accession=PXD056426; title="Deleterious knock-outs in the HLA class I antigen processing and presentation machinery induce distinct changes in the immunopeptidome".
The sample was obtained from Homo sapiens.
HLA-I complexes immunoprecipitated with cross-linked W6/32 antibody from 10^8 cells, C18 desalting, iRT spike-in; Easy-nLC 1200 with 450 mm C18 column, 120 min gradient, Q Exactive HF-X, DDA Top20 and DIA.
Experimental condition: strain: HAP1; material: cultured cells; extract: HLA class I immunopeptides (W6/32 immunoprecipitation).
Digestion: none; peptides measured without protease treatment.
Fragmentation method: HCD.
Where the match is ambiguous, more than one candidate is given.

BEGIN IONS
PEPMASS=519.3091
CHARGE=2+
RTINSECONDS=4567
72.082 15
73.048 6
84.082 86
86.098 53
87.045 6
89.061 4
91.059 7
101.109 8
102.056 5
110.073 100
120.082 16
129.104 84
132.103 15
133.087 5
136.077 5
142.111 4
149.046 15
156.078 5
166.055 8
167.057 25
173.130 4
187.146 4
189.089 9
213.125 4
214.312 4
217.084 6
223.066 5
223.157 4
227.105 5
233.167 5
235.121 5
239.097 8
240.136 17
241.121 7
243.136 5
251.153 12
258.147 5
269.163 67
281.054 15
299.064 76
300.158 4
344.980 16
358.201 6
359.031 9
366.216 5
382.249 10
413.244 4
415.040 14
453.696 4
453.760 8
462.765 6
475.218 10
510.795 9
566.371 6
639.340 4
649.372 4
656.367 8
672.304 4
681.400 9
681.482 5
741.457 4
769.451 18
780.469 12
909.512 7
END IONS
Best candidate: KEVDALLHL, 0.99
Modifications: none | Calculated monoisotopic mass: 1036.5917 Da | Mass error: +11.5 ppm | Share of listed intensity explained: 53% | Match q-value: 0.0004 | Source protein: Kinesin-like protein KIFC1 (KIFC1, Q9BW19) | Residues: 511-519 | Taxon: Homo sapiens | Precursor neutral mass: 1036.604 Da
Marked peaks: immonium V 72.082 | immonium K-17 84.082 | immonium L/I 86.098 | a(1) 101.109 | immonium E 102.056 | immonium H 110.073 | y(1) 132.103 | b(2)-18 240.136 | b(2)-17 241.121 | y(2)-18 251.153 | b(2) 258.147 | y(2) 269.163 | internal-DAL 300.158 | y(3) 382.249 | internal-DALL 413.244 | b(8)^2 453.760 | prec-17^2 510.795 | y(5) 566.371 | b(6)-17 639.340 | b(6) 656.367 | y(6) 681.400 | a(7) 741.457 | b(7) 769.451 | y(7) 780.469 | y(8) 909.512